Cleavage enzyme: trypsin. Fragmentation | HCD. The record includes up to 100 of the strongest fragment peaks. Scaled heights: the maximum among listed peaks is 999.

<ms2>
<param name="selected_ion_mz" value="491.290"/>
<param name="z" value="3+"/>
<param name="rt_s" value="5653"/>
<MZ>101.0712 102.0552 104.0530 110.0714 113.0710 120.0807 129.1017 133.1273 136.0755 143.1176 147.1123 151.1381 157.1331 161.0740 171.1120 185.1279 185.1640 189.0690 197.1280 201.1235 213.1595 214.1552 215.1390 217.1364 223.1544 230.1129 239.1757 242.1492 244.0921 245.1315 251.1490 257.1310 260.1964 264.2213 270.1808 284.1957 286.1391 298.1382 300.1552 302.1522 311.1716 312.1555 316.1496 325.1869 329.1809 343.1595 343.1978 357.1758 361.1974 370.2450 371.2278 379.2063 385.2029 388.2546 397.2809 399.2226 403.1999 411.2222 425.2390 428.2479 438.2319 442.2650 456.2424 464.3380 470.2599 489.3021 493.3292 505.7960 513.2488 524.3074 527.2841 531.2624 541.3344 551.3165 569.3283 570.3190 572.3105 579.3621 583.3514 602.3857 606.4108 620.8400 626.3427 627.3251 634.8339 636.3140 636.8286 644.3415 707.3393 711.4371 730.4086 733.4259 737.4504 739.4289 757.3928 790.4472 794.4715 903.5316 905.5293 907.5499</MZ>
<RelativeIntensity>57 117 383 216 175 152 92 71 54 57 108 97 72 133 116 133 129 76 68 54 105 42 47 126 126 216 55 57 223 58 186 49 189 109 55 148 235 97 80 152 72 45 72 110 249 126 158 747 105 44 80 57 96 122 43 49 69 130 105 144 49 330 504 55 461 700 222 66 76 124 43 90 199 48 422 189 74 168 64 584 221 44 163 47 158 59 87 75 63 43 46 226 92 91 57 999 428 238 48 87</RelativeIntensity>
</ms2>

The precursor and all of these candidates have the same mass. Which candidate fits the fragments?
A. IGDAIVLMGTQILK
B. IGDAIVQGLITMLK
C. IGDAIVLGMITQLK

The answer is C.

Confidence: 0.99
Peaks accounted for:
m/z 101.0712: immonium Q
m/z 104.0530: immonium M
m/z 129.1017: y1-H2O
m/z 143.1176: a2
m/z 147.1123: y1
m/z 171.1120: b2
m/z 244.0921: internal-GDA
m/z 260.1964: y2
m/z 270.1808: internal-VLG
m/z 284.1957: internal-AIV
m/z 286.1391: b3
m/z 300.1552: internal-DAI
m/z 302.1522: internal-LGM
m/z 325.1869: internal-ITQ-H2O
m/z 329.1809: a4
m/z 343.1978: internal-ITQ
m/z 357.1758: b4
m/z 370.2450: y3-H2O
m/z 371.2278: y3-NH3
m/z 388.2546: y3
m/z 397.2809: internal-AIVL
m/z 399.2226: internal-DAIV
m/z 403.1999: internal-GMIT
m/z 442.2650: a5
m/z 470.2599: b5
m/z 489.3021: y4
m/z 541.3344: a6
m/z 551.3165: b6-H2O
m/z 569.3283: b6
m/z 602.3857: y5
m/z 711.4371: a8
m/z 733.4259: y6
m/z 739.4289: b8
m/z 790.4472: y7
m/z 903.5316: y8